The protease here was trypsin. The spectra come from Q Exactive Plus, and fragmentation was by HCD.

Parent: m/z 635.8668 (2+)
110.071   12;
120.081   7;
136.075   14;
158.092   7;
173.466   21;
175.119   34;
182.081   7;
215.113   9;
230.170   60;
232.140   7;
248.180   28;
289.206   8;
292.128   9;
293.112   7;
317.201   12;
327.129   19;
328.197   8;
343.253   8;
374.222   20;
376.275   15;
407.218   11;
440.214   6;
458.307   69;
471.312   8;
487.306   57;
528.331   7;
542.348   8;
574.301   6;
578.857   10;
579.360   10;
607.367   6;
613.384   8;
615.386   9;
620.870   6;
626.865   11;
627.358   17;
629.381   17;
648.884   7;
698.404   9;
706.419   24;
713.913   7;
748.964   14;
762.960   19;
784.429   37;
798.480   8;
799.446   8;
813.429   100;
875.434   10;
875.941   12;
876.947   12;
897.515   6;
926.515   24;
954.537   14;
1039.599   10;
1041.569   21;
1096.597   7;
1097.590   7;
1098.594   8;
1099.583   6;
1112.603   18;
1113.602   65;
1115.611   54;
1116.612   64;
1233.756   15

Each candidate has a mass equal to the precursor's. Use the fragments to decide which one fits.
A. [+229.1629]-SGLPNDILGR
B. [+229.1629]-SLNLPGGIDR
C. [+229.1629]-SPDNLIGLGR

Select A ([+229.1629]-SGLPNDILGR).

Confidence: near certain, 99%
Fragment assignments: y1 (175.12), y2 (232.14), y4 (458.31), y7 (784.43), y8 (897.52), y9 (954.54), b1 (317.20), b2 (374.22), b3 (487.31), b5 (698.40), b6 (813.43), b7 (926.52), b8 (1039.60), y1-NH3 (158.09), y2-NH3 (215.11), y3-NH3 (328.20), a1 (289.21), precursor-H2O++ (626.87), precursor-NH3++ (627.36), int(PND) (327.13), int(LPND) (440.21), tag ion (230.17)